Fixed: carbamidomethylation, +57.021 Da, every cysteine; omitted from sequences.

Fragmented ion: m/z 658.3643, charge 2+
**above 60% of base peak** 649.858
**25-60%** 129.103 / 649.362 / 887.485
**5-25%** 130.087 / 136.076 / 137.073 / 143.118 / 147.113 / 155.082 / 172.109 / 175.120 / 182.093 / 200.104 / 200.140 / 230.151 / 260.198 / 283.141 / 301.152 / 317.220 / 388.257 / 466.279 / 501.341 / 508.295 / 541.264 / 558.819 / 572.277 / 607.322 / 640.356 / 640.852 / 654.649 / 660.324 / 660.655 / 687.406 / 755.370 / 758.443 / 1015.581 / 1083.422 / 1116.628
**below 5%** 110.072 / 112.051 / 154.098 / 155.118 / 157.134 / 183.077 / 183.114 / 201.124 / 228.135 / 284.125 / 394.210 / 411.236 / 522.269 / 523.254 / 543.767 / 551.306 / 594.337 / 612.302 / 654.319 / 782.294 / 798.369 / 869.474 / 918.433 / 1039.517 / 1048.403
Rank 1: QATKEAGEIAGLK, 99%
Modified residues: none | Mass error: -0.2 ppm | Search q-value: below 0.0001 | Measured neutral mass: 1314.714 Da | Order not fixed by the main ion series: G7-E8
Fragment annotation: 649.858: p-NH3++; 649.362: p-H2O++; 129.103: y1-H2O; 887.485: y9; 758.443: y8; 147.113: y1; 317.220: y3; 687.406: y7; 130.087: y1-NH3; 388.257: y4; 200.104: b2; 230.151: int. TK; 182.093: b2-H2O; 1116.628: y11; 172.109: a2; 1015.581: y10; 541.264: b5-NH3; 558.819: y11++; 260.198: y2; 501.341: y5; 301.152: b3; 283.141: b3-H2O; 508.295: y10++; 284.125: b3-NH3; 869.474: y9-H2O; 594.337: y12++; 1039.517: b11-NH3; 411.236: b4-H2O; 183.077: b2-NH3; 612.302: b6-NH3; 798.369: b8-NH3

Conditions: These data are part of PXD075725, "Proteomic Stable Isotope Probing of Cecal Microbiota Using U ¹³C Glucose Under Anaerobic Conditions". Proteins were cut into peptides with trypsin. Acquired on Orbitrap Fusion Lumos with HCD.